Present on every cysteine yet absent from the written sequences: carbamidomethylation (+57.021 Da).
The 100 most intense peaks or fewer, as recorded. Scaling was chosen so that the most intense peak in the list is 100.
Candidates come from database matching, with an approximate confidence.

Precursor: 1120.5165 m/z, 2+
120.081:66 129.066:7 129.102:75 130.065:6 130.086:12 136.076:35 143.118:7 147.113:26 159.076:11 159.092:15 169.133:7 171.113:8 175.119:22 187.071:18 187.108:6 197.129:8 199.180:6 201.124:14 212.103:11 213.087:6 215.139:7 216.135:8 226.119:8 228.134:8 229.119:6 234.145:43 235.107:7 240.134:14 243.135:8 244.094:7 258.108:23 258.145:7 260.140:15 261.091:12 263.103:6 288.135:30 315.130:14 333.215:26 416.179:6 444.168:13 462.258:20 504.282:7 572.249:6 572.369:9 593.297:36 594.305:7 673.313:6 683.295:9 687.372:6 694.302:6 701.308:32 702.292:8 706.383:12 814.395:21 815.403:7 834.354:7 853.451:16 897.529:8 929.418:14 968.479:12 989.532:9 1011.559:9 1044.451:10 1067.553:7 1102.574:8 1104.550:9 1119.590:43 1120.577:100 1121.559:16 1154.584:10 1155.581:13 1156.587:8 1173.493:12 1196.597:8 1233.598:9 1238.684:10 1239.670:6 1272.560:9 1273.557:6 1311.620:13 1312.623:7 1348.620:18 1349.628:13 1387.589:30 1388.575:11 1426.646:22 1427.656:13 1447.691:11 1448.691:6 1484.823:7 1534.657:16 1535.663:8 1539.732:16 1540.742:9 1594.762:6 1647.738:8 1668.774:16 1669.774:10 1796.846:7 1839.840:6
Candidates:
- DAAGEKEIDDEVDFIMEVSK 99%
Formula: C95H150N22O38S; Calculated mass: 2239.0202 Da; Error: -0.8 ppm; Intensity explained: 60%; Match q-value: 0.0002; Residues whose order the peaks leave open: D1-A2
Labelled peaks:
ion	m/z
y1-H2O+	129.102
imm F	120.081
y2+	234.145
y5+	593.297
b7+	701.308
b13+	1387.589
y1+	147.113
y3+	333.215
b3+	258.108
y12+	1426.646
b8+	814.395
y4+	462.258
b2+	187.071
y7+	853.451
y13+	1539.732
b14+	1534.657
y14+	1668.774
b9+	929.418
EK-H2O internal	240.134
ID-CO internal	201.124
b4+	315.130
b5+	444.168
y11+	1311.620
y12+ isotope	1427.656
b11+	1173.493
y1-NH3+	130.086
y6+	706.383
ME internal	261.091
y8+	968.479
a2+	159.076
b10+	1044.451
y14+ isotope	1669.774
b7-H2O+	683.295
y13+ isotope	1540.742
b12+	1272.560
EI internal	243.135
y2-H2O+	216.135
y10+	1196.597
b15+	1647.738
b14+ isotope	1535.663
b8+ isotope	815.403
y5+ isotope	594.305
y9+	1067.553
EK internal	258.145
AG internal	129.066
y11+ isotope	1312.623
DF-CO internal	235.107
EI-CO internal	215.139
y15+	1796.846
a7+	673.313
b13++	694.302
b12+ isotope	1273.557
VS internal	187.108
ID internal	229.119
a5+	416.179
DF internal	263.103

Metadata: Protein digestion was performed with trypsin. Fragment spectra were generated by HCD and measured on Q Exactive HF.